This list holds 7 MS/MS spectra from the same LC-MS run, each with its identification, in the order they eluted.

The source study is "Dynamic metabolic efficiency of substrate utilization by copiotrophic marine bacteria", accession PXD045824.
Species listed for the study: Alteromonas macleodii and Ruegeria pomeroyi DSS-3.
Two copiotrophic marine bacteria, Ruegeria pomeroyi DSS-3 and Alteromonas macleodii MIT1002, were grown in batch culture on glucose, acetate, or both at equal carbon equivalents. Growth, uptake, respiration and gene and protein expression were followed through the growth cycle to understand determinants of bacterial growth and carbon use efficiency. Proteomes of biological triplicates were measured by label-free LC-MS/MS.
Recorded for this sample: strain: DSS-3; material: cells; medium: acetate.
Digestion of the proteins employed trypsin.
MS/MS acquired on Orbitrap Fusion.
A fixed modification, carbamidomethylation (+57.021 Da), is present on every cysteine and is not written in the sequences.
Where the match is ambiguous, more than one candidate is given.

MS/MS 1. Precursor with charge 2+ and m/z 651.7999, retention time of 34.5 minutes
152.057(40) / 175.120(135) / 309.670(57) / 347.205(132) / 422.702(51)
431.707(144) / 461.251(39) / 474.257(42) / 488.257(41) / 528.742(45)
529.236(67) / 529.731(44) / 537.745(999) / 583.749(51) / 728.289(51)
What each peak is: 175.120 (y1 +R), 347.205 (y3 +AT), 309.670 (y5++ +RD), 431.707 (y7++ +ED), 537.745 (y9++ +PD), 422.702 (y7-H2O++), 528.742 (y9-H2O++), 529.236 (y9-NH3++), 728.289 (internal PDEDRD)
Putative peptide: LDPDEDRDATR
Chance of being right: 0.98
Chemical formula: C51H83N17O23; Error: +0.4 ppm; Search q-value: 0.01

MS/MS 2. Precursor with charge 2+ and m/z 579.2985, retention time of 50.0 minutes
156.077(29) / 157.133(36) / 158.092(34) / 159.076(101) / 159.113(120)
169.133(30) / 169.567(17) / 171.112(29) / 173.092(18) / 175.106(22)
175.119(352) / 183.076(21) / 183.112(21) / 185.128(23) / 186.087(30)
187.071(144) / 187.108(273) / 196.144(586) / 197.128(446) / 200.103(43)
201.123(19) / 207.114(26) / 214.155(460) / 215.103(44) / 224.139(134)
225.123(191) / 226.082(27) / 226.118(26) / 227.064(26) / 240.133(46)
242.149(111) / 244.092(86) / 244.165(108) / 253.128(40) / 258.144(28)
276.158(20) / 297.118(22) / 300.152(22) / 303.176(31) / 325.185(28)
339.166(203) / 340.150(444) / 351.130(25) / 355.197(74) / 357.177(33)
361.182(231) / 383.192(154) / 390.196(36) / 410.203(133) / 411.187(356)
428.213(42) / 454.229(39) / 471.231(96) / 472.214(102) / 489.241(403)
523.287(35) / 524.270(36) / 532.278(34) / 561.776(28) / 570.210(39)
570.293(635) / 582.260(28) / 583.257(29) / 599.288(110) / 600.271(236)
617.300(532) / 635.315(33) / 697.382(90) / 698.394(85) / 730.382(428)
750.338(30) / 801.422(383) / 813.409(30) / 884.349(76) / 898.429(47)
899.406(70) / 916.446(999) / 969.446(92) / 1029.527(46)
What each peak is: 175.119 (y1 +R), 361.182 (y3 +GE), 489.241 (y4 +Q), 617.300 (y5 +Q), 730.382 (y6 +L), 801.422 (y7 +A), 916.446 (y8 +D), 1029.527 (y9 +I), 242.149 (b2 +QI), 357.177 (b3 +D), 428.213 (b4 +A), 158.092 (y1-NH3), 471.231 (y4-H2O), 472.214 (y4-NH3), 599.288 (y5-H2O), 600.271 (y5-NH3), 300.152 (y5-H2O++), 898.429 (y8-H2O), 224.139 (b2-H2O), 225.123 (b2-NH3), 339.166 (b3-H2O), 340.150 (b3-NH3), 410.203 (b4-H2O), 411.187 (b4-NH3), 523.287 (b5-H2O), 524.270 (b5-NH3), 214.155 (a2), 570.293 (precursor-H2O++), 157.133 (internal AL-CO), 159.076 (internal DA-CO), 185.128 (internal AL), 186.087 (internal QG), 187.071 (internal DA)
Putative peptide: QIDALQQGER
Chance of being right: 0.99
Chemical formula: C47H80N16O18; Error: -1.0 ppm; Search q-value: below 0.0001

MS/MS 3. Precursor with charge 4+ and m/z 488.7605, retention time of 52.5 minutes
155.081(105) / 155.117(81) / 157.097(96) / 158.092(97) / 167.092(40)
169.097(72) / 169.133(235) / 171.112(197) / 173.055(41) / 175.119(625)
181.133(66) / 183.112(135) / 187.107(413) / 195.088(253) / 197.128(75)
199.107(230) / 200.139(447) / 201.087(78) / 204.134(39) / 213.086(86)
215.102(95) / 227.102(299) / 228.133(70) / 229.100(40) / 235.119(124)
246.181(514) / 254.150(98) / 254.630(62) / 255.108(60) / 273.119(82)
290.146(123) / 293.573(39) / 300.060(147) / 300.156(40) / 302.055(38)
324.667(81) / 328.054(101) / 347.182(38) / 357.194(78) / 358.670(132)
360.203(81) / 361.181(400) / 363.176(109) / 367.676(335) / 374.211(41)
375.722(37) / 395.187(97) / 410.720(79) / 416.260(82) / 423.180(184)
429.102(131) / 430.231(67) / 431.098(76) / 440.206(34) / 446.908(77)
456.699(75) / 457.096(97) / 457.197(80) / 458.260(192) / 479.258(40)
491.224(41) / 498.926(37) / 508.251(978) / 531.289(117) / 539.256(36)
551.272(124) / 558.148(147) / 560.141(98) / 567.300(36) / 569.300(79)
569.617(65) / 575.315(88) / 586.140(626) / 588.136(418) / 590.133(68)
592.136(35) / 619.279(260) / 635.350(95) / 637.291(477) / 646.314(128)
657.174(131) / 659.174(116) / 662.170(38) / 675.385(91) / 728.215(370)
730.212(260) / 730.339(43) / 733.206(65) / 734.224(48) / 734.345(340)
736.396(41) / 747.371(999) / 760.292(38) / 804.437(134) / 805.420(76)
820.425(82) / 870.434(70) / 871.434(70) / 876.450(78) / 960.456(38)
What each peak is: 246.181 (y2 +VK), 458.260 (y4 +PD), 820.425 (y7 +PHQ), 410.720 (y7++), 195.088 (b2 +HG), 423.180 (b4 +PM), 551.272 (b5 +K), 324.667 (b6++ +P), 498.926 (b14+++), 569.617 (b16+++ +PD), 569.300 (y5-NH3), 167.092 (a2), 395.187 (a4)
Putative peptide: HGPMKPVGLTNPHQPDVK
Chance of being right: 0.90
Chemical formula: C86H138N26O24S; Error: +1.6 ppm; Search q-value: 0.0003

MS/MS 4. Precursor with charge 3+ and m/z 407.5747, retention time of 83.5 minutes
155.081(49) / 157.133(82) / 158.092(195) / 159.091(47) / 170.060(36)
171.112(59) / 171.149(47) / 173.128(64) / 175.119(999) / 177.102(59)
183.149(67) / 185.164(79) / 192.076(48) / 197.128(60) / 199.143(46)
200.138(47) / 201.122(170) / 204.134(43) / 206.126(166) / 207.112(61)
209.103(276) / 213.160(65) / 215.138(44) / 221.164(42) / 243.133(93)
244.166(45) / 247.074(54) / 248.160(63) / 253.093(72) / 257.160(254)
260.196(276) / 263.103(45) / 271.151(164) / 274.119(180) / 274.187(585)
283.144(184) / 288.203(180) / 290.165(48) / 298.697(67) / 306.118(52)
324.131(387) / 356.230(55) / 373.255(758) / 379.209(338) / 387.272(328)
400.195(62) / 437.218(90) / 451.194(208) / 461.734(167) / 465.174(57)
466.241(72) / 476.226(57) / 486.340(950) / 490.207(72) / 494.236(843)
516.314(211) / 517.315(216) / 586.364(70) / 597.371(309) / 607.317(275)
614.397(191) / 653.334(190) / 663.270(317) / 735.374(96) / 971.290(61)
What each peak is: 175.119 (y1 +R), 274.187 (y2 +V), 373.255 (y3 +V), 486.340 (y4 +L), 614.397 (y5 +Q), 209.103 (b2 +AH), 324.131 (b3 +D), 437.218 (b4 +I), 494.236 (b5 +G), 607.317 (b6 +L), 735.374 (b7 +Q), 158.092 (y1-NH3), 257.160 (y2-NH3), 356.230 (y3-NH3), 597.371 (y5-NH3), 306.118 (b3-H2O), 476.226 (b5-H2O), 466.241 (a5), 171.112 (internal IG), 171.149 (internal VV-CO), 185.164 (internal LV-CO), 199.143 (internal VV), 213.160 (internal LV), 253.093 (internal HD)
Putative peptide: AHDIGLQLVVR
Chance of being right: 0.99
Chemical formula: C54H93N17O15; Error: -1.2 ppm; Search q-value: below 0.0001

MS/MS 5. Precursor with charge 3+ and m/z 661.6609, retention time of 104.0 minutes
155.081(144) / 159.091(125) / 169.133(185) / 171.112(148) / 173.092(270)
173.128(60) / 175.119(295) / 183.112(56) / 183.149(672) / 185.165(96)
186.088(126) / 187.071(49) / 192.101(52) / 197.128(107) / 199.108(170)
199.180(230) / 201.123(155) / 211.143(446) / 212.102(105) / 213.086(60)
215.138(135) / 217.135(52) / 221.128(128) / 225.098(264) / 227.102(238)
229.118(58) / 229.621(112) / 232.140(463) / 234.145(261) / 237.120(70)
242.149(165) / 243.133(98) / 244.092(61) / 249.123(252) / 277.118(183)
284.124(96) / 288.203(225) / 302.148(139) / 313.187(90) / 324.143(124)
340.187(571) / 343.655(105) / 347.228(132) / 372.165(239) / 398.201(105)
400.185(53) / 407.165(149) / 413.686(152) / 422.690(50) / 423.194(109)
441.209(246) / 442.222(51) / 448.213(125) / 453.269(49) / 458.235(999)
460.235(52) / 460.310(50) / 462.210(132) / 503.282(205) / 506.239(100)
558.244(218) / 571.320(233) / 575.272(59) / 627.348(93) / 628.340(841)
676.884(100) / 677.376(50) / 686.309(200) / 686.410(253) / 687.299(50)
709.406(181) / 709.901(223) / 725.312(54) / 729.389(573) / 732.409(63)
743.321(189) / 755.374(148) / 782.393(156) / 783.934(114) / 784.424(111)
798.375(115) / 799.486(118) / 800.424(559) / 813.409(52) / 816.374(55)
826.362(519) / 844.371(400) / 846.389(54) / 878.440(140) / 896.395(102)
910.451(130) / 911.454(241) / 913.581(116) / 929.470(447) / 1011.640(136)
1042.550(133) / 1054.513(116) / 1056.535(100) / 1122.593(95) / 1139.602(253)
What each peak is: 175.119 (y1 +R), 232.140 (y2 +G), 458.235 (y4 +PE), 229.621 (y4++), 571.320 (y5 +L), 628.340 (y6 +G), 729.389 (y7 +T), 800.424 (y8 +A), 929.470 (y9 +E), 1042.550 (y10 +L), 1139.602 (y11 +P), 225.098 (b2 +HS), 372.165 (b3 +F), 558.244 (b4 +W), 686.309 (b5 +Q), 343.655 (b5++), 743.321 (b6 +G), 844.371 (b7 +T), 422.690 (b7++), 1054.513 (b9 +PL), 441.209 (y4-NH3), 911.454 (y9-H2O), 725.312 (b6-H2O), 826.362 (b7-H2O), 413.686 (b7-H2O++), 462.210 (b8-H2O++), 816.374 (a7), 171.112 (internal GL), 183.149 (internal PL-CO), 186.088 (internal QG), 187.071 (internal EG), 199.108 (internal TP), 211.143 (internal PL), 215.138 (internal LE-CO), 227.102 (internal PE), 243.133 (internal LE), 284.124 (internal PEG), 340.187 (internal PLE), 159.091 (immonium W)
Putative peptide: HSFWQGTPLEATGLPEGR
Chance of being right: 0.99
Chemical formula: C89H131N25O27; Error: -1.9 ppm; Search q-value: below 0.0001
Further peaks fit a co-eluting peptide: ATFENPGDHVLLPEIISK, charge 3, m/z 660.69; its peaks: 173.092 (b2), 234.145 (y2), 347.228 (y3), 460.310 (y4), 686.410 (y6), 799.486 (y7), 1011.640 (y9)

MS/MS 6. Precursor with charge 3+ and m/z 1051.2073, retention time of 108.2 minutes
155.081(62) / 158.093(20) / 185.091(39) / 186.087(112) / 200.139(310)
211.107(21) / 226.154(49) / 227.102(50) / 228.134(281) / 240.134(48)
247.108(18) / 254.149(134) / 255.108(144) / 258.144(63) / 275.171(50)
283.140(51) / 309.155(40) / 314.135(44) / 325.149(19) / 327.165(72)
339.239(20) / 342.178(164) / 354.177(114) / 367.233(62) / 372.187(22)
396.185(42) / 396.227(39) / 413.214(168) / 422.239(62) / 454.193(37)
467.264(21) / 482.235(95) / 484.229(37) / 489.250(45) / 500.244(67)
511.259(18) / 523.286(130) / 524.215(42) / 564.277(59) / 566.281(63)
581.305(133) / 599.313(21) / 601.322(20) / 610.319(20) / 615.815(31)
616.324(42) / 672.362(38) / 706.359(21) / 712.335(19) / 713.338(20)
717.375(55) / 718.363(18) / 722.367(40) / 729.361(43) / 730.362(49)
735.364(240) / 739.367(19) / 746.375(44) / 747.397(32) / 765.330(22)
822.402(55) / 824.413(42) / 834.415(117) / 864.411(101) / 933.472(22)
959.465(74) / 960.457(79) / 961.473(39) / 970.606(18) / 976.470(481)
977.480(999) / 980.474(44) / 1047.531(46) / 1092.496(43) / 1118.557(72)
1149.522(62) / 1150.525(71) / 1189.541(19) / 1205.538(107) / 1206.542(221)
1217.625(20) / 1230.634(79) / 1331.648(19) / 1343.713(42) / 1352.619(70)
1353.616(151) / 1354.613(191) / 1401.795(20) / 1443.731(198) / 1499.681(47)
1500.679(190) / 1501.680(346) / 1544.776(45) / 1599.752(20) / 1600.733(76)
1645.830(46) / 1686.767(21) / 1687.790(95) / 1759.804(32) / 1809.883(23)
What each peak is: 706.359 (y6), 834.415 (y8 +GA), 933.472 (y9 +V), 1047.531 (y10 +N), 1118.557 (y11 +A), 1217.625 (y12 +V), 1443.731 (y14 +PE), 722.367 (y14++), 1544.776 (y15 +T), 1645.830 (y16 +T), 961.473 (y18++ +IY), 765.330 (b7), 864.411 (b8 +V), 977.480 (b9 +I), 489.250 (b9++), 566.281 (b11++ +PG), 1230.634 (b12 +V), 615.815 (b12++), 1343.713 (b13 +I), 672.362 (b13++), 314.135 (b3-H2O), 960.457 (b9-NH3), 959.465 (b18-NH3++), 228.134 (internal VGA), 254.149 (internal PGV), 342.178 (internal ANVG), 367.233 (internal GVIP), 610.319 (internal PEVANV)
Putative peptide: HGHVNYGVIPGVIYTTPEVANVGATEESLK
Chance of being right: 0.99
Chemical formula: C141H219N37O45; Error: +0.5 ppm; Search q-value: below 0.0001

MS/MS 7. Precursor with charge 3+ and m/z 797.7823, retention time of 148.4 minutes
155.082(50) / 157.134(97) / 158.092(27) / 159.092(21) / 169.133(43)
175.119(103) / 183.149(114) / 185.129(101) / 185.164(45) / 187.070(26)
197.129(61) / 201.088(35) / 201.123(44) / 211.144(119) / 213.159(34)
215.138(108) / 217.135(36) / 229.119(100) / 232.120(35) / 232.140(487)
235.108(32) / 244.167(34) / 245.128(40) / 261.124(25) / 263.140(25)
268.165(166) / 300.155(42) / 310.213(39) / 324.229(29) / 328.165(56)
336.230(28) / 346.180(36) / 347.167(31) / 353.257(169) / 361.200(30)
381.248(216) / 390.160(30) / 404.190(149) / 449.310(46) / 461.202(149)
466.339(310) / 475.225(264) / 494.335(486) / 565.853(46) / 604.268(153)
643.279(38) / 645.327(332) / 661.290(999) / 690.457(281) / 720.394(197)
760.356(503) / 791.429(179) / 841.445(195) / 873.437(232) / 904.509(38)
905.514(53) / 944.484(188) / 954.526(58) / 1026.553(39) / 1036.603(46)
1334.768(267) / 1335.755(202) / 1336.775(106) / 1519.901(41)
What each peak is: 175.119 (y1 +R), 232.140 (y2 +G), 347.167 (y3 +D), 404.190 (y4 +G), 475.225 (y5 +A), 604.268 (y6 +E), 661.290 (y7 +G), 760.356 (y8 +V), 873.437 (y9 +L), 944.484 (y10 +A), 268.165 (b3 +LGP), 381.248 (b4 +L), 494.335 (b5 +L), 690.457 (b7 +PV), 1334.768 (b13), 158.092 (y1-NH3), 643.279 (y7-H2O), 353.257 (a4), 466.339 (a5), 155.082 (internal GP), 157.134 (internal LA-CO), 169.133 (internal PV-CO), 183.149 (internal PL-CO), 185.129 (internal LA), 185.164 (internal LV-CO), 187.070 (internal AD), 197.129 (internal PV), 201.088 (internal EA), 201.123 (internal DL-CO), 211.144 (internal PL), 213.159 (internal LV), 215.138 (internal TL), 217.135 (internal PF-CO), 229.119 (internal DL), 245.128 (internal PF), 300.155 (internal LAD), 310.213 (internal LPV), 324.229 (internal PLL), 645.327 (internal PFTLAD)
Putative peptide: LGPLLPVPFTLADLALVGEAGDGR
Chance of being right: 0.99
Chemical formula: C110H179N27O32; Error: +1.7 ppm; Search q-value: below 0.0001